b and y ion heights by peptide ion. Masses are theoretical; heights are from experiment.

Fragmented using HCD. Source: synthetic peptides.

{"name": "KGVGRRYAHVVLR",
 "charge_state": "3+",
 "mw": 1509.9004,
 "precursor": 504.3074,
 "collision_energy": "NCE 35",
 "MZ": [175.1190,186.1237,288.2030,312.2030,327.7115,387.2714,444.7617,486.3398,498.3147,513.2912,562.8254,612.3596,623.3987,668.9017,691.9100,694.4359,857.4992],
 "ab": [100,6,16,6,5,16,5,15,20,14,16,38,11,20,26,6,6],
 "label": ["y1","b2","y2","y5²⁺","b6²⁺","y3","b8²⁺","y4","b5","b9²⁺","b10²⁺","b11²⁺","y5","b12²⁺","y12²⁺","y6","y7"]}

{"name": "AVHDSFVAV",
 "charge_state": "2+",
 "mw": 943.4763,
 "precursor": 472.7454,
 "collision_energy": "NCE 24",
 "MZ": [118.0863,171.1128,189.1234,288.1918,308.1717,329.1532,378.6874,414.2060,423.1987,510.2307,657.2991,756.3675,827.4046],
 "ab": [42,5,67,2,2,2,9,8,3,5,44,100,67],
 "label": ["y1","b2","y2","y3","b3","b6²⁺","b7²⁺","b8²⁺","b4","b5","b6","b7","b8"]}

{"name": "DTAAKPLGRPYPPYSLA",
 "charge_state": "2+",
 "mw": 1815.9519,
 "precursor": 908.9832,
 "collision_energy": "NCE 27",
 "MZ": [217.0819,288.1190,359.1561,487.2511,550.2871,584.3038,634.3433,647.3399,665.8613,682.8697,697.3879,729.9088,764.4014,765.4274,800.9459,807.9174,851.4698,864.4594,907.4560,910.5105,1120.5786,1170.6266,1233.6626,1330.7155,1458.8103],
 "ab": [5,35,51,8,5,3,5,41,5,3,5,19,19,5,5,24,19,32,5,8,8,22,5,100,3],
 "label": ["b2","b3","b4","b5","y5","b6","b12²⁺","y6","y12²⁺","b13²⁺","b7","y13²⁺","b14²⁺","y14²⁺","y15²⁺","b15²⁺","y16²⁺","b16²⁺","y8","b9","y10","b11","y11","y12","y13"]}